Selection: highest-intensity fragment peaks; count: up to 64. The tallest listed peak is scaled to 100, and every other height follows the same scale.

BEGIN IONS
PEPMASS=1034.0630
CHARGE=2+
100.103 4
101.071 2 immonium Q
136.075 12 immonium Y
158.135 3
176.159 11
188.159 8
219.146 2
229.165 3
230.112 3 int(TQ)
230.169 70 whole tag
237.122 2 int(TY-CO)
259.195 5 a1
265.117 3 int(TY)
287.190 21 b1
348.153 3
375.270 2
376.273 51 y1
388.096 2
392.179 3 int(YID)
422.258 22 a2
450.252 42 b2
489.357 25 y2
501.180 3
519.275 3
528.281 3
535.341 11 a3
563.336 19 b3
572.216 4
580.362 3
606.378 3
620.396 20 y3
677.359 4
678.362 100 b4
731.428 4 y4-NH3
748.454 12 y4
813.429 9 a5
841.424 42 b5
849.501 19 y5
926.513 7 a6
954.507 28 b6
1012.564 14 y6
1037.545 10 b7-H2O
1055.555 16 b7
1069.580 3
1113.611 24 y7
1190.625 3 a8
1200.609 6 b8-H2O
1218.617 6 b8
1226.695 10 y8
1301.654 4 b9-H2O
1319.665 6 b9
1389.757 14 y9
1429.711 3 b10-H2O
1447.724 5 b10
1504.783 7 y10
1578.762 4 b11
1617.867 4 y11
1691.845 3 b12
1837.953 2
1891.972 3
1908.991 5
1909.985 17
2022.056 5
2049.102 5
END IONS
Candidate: [+229.1629]-GYIDYITYTQMLK[+229.1629] (99%)
Mods: a TMT 6/10/11-plex tag on the N-terminus and a TMT 6/10/11-plex tag on K13
Elemental formula: C91[13C]8H153N17[15N]2O26S
Calculated mass: 2066.1164 Da
Intensity explained: 87%
Bond coverage: 12 of 12
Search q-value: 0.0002
Source protein: EF-hand domain-containing protein (NEMVEDRAFT_v1g163008, A7RUX1)
Residues: 152-164
Stretches of unproven order: none

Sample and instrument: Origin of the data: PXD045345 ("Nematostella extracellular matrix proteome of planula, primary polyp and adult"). Sample species: Nematostella vectensis. Mesoglea decellularized with N-lauryl-sarcosinate and water washes; proteins solubilized in 1 M DTT at 90 °C, TCA precipitated, SP3 trypsin digestion, TMT10plex labelling pooled as TMT9plex, offline high pH RP fractionation, LC-MS/MS on Q Exactive. Sample conditions: material: decellularized mesoglea (extracellular matrix). The protease used was trypsin. The experiment used Q Exactive as its mass spectrometer.